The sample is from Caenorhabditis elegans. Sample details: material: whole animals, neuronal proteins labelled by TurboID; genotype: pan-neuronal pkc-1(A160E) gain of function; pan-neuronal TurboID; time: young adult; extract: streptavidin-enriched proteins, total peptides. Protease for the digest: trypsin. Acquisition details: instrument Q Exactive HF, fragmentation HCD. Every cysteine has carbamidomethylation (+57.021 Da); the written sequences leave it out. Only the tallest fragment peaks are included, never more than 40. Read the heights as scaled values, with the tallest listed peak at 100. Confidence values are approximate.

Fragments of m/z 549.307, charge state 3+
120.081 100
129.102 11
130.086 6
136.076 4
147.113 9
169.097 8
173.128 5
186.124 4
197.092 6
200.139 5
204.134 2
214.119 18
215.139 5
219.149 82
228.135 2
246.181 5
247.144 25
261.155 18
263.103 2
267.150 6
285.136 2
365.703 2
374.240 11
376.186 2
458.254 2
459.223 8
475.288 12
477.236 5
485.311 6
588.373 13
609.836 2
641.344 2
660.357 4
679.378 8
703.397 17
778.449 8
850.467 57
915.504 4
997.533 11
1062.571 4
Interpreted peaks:
m/z 147.11: y1 +K
m/z 246.18: y2 +V
m/z 679.38: y6
m/z 778.45: y7 +V
m/z 915.50: y8 +H
m/z 458.25: y8++
m/z 1062.57: y9 +F
m/z 609.84: y11++ +GV
m/z 660.36: y12++ +T
m/z 214.12: b2 +VN
m/z 129.10: y1-H2O
m/z 130.09: y1-NH3
m/z 197.09: b2-NH3
m/z 186.12: a2
m/z 200.14: internal NL-CO
m/z 215.14: internal LT
m/z 219.15: internal VF-CO
m/z 228.14: internal NL
m/z 247.14: internal VF
m/z 285.14: internal FH
m/z 120.08: immonium F
Candidate: VNLTGVFHVSQAFVK - 99%
Mods: none
Matched intensity: 62%
Cleavages seen: 9 of 14
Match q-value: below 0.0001
Protein match: (3R)-3-hydroxyacyl-CoA dehydrogenase (dhs-25, Q19246)
Residues: 112-126
Residues the ladder does not order: V1-N2, G5-V6, S10-F13